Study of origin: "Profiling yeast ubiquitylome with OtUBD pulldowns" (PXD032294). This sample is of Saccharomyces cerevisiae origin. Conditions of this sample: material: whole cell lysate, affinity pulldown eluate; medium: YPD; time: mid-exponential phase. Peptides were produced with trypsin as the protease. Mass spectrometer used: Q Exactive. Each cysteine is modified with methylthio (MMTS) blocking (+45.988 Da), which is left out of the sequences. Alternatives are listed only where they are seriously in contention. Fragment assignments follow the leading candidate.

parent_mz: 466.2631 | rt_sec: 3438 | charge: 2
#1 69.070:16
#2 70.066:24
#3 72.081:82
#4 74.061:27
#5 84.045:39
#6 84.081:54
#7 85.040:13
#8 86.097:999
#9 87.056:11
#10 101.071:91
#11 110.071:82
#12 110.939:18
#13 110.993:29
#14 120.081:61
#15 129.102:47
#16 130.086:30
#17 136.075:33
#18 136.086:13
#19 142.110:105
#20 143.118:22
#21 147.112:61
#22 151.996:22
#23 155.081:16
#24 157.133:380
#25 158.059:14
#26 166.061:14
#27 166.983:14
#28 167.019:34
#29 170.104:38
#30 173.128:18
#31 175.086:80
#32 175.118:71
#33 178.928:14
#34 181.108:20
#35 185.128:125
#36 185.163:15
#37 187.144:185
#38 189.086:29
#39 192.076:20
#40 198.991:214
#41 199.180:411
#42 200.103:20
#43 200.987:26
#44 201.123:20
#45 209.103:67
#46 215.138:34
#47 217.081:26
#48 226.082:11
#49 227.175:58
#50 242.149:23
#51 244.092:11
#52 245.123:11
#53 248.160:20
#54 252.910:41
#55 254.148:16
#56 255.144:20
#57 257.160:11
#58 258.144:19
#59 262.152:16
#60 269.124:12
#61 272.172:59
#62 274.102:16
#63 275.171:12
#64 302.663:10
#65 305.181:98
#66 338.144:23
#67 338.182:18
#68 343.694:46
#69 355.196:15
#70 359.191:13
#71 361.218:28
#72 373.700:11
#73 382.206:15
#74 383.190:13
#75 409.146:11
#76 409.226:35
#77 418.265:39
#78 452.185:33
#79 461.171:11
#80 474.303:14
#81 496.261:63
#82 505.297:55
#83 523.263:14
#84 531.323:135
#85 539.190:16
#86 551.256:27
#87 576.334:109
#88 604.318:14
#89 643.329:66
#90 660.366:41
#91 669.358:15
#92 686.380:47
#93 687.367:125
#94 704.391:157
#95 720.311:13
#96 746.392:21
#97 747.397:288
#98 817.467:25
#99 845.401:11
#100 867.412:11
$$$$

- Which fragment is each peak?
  [(175.118, "y1"), (262.152, "y2"), (361.218, "y3"), (474.303, "y4"), (531.323, "y5"), (660.366, "y6"), (747.397, "y7"), (185.128, "b2"), (245.123, "y2-NH3"), (257.160, "y5-H2O^2"), (254.148, "b3-H2O"), (383.190, "b4-H2O"), (157.133, "a2"), (274.102, "int. SEG"), (72.081, "immonium V"), (84.045, "immonium E-H2O"), (86.097, "immonium L/I")]

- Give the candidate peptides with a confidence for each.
  AISEGLVSR, confident
Looks chimeric with: LIQASIGTK (2+), giving y1 147.112, b2 227.175, y2 248.160, y3 305.181, y4 418.265, y5 505.297, y6 576.334, y7 704.391